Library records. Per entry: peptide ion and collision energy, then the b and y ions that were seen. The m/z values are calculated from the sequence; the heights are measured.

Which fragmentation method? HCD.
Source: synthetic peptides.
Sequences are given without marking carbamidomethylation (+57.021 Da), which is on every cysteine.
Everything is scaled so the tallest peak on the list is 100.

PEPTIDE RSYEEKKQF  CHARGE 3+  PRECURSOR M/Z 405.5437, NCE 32
166.086 54 y1
244.140 49 b2
407.204 89 b3
422.240 17 y3
461.243 27 b7++
525.272 19 b8++
536.246 100 b4
550.335 14 y4
665.289 37 b5
793.384 47 b6
921.479 12 b7

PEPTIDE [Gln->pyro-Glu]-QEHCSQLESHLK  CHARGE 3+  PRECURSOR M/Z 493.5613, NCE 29
147.113 15 y1
199.132 2 y3++
241.082 2 b2
242.648 9 y4++
260.197 17 y2
307.169 6 y5++
313.105 4 b5++
363.711 12 y6++
377.135 18 b6++
378.141 20 b3
397.256 14 y3
433.677 4 b7++
471.256 2 y8++
484.288 69 y4
538.171 19 b4
551.271 4 y9++
610.243 6 b10++
613.330 100 y5
619.801 3 y10++
625.203 29 b5
666.786 2 b11++
726.414 40 y6
753.262 54 b6
866.346 8 b7
995.389 2 b8
1082.421 2 b9

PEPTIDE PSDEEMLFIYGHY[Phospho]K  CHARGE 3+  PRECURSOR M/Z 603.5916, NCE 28
147.113 6 y1
185.092 3 b2
264.104 3 y3++
292.615 3 y4++
300.119 4 b3
374.147 19 y5++
390.142 17 y2
429.162 14 b4
430.689 14 y6++
504.223 15 y7++
527.201 17 y3
558.204 29 b5
584.223 50 y4
689.245 36 b6
747.286 100 y5
755.328 5 y11++
802.329 42 b7
812.841 14 y12++
856.357 34 y13++
860.370 42 y6
949.397 26 b8
1007.439 44 y7
1120.523 11 y8

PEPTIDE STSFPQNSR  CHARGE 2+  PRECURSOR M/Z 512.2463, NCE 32
175.119 4 y1
189.087 10 b2
262.151 1 y2
276.119 2 b3
301.156 24 y5++
374.690 3 y6++
376.194 4 y3
504.252 7 y4
601.305 100 y5
748.374 13 y6
835.406 34 y7

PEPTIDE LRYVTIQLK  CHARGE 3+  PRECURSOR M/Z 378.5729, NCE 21
147.113 7 y1
217.132 4 b3++
251.173 10 y4++
260.197 17 y2
266.666 3 b4++
270.192 13 b2
301.697 16 y5++
317.190 25 b5++
351.231 5 y6++
388.255 41 y3
433.256 43 b3
501.340 72 y4
510.814 10 y8++
532.324 54 b4
602.387 100 y5
633.372 43 b5
746.456 4 b6
874.515 1 b7

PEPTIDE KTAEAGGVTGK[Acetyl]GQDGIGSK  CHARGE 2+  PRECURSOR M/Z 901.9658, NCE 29
147.113 21 y1
230.150 8 b2
234.145 25 y2
291.166 100 y3
301.187 7 b3
404.250 8 y4
430.230 20 b4
461.272 83 y5
501.267 24 b5
558.288 10 b6
576.299 33 y6
615.310 8 b7
704.357 8 y7
714.378 53 b8
761.379 54 y8
815.426 12 b9
872.447 8 b10
988.506 48 y10
1042.553 30 b11
1089.553 88 y11
1188.622 11 y12
1227.633 11 b13
1245.643 28 y13
1302.665 58 y14
1342.660 23 b14
1373.702 31 y15
1399.681 8 b15
1512.765 17 b16
1573.782 9 y17

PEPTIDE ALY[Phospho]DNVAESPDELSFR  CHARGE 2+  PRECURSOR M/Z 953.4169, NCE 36
175.119 18 y1
185.128 20 b2
322.187 6 y2
409.219 15 y3
428.158 25 b3
522.303 20 y4
543.185 23 b4
651.346 46 y5
657.228 14 b5
756.296 9 b6
766.373 5 y6
863.426 44 y7
950.458 66 y8
1079.500 42 y9
1150.537 100 y10
1249.606 17 y11
1363.649 9 y12
1478.676 8 y13

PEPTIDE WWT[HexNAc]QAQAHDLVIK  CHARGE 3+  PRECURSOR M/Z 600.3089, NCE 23
147.113 39 y1
260.197 63 y2
359.265 15 y3
373.166 100 b2
472.349 27 y4
587.376 11 y5
724.435 33 y6
795.472 41 y7
923.531 48 y8
994.568 59 y9
1122.627 31 y10

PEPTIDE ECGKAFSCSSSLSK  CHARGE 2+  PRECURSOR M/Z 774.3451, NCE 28
147.113 15 y1
234.145 40 y2
290.081 23 b2
347.229 8 y3
434.261 11 y4
475.197 11 b4
521.293 9 y5
546.234 30 b5
601.298 7 y11++
608.325 10 y6
629.808 34 y12++
693.302 22 b6
709.824 55 y13++
768.356 14 y7
780.334 5 b7
855.388 53 y8
1002.456 65 y9
1073.493 100 y10
1201.588 9 y11
1258.610 23 y12
1314.545 9 b12
1401.577 9 b13

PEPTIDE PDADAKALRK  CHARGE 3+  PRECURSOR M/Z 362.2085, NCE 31
147.113 4 y1
213.087 24 b2
244.171 7 y4++
284.124 17 b3
303.214 4 y2
308.219 13 y5++
343.737 33 y6++
399.151 39 b4
401.251 11 y7++
416.298 20 y3
436.769 14 y8++
470.188 4 b5
487.335 100 y4
494.283 35 y9++
615.430 14 y5
686.467 8 y6
801.494 6 y7